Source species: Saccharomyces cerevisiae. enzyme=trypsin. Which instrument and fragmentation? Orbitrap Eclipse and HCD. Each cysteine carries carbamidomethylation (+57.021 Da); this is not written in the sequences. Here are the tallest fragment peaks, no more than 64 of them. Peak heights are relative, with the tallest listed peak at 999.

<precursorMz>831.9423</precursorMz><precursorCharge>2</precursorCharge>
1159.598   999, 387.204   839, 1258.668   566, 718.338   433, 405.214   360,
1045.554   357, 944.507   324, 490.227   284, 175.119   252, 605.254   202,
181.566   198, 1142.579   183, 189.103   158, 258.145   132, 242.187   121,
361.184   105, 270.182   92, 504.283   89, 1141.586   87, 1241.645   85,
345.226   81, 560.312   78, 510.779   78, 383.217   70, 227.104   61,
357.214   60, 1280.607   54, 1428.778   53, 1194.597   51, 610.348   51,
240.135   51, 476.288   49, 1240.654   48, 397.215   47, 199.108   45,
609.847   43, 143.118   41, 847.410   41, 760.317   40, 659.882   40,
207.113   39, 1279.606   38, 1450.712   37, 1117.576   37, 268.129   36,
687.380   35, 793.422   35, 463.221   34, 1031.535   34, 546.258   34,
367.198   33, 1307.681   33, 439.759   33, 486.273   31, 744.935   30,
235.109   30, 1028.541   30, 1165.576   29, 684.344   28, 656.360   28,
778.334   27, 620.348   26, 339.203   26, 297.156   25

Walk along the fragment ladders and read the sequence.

Precursor m/z 831.9423 at 2+ works out to 1661.870 Da neutral mass.

y series | from C-terminus | start H2O + H+ (19.018):
y1 175.119: +156.101 = R
y(n) 361.184: +186.065 = tentatively W, or A + D, or E + G, order unknown
y(n) 490.227: +129.043 = E
y(n) 605.254: +115.027 = D
y(n) 718.338: +113.084 = L/I
y(n) 944.507: +226.169 = possibly L/I + L/I
y(n) 1045.554: +101.047 = T
y(n) 1159.598: +114.044 = N
y(n) 1258.668: +99.070 = V
y(n) 1428.778: +170.110 = tentatively A + V, or G + L/I, order unknown
Step from the final y ion to the whole peptide (MH+): 234.10 = tentatively A + Y, or F + S, or H + P, order unknown

b ladder, starting at 1.007 for a proton, read from the N-terminus:
b2 235.109: +234.102 = tentatively A + Y, or F + S, or H + P, order unknown
b(n) 405.214: +170.105 = tentatively A + V, or G + L/I, order unknown
b(n) 504.283: +99.069 = V

From these steps alone: [gap 234.102][gap 170.105]VNT[gap 226.169]LDE[gap 186.065]R. L stands for leucine or isoleucine, which have the same mass.

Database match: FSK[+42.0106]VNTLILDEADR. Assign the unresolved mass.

234.102: FS, 234.100 by calculation
170.105: K[+42.0106], 170.106 by calculation
226.169: LI, 226.168 by calculation
186.065: AD, 186.064 by calculation
Whole peptide: calculated 1661.862 Da, measured 1661.870.

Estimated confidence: secure
Assignments: y10+ (1159.598) | b3-H2O+ (387.204) | y11+ (1258.668) | y6+ (718.338) | b3+ (405.214) | y9+ (1045.554) | y8+ (944.507) | y4+ (490.227) | y1+ (175.119) | y5+ (605.254) | y10-NH3+ (1142.579) | SK[+42.0106] internal (258.145) | K[+42.0106]V-CO internal (242.187) | y3+ (361.184) | K[+42.0106]V internal (270.182) | b4+ (504.283) | y10-H2O+ (1141.586) | y11-NH3+ (1241.645) | SK[+42.0106]V internal (357.214) | y12+ (1428.778) | SK[+42.0106]-H2O internal (240.135) | a4+ (476.288) | y11-H2O+ (1240.654) | Imm-K(ac) (143.118) | a2+ (207.113) | b4-H2O+ (486.273) | b2+ (235.109) | SK[+42.0106]V-H2O internal (339.203)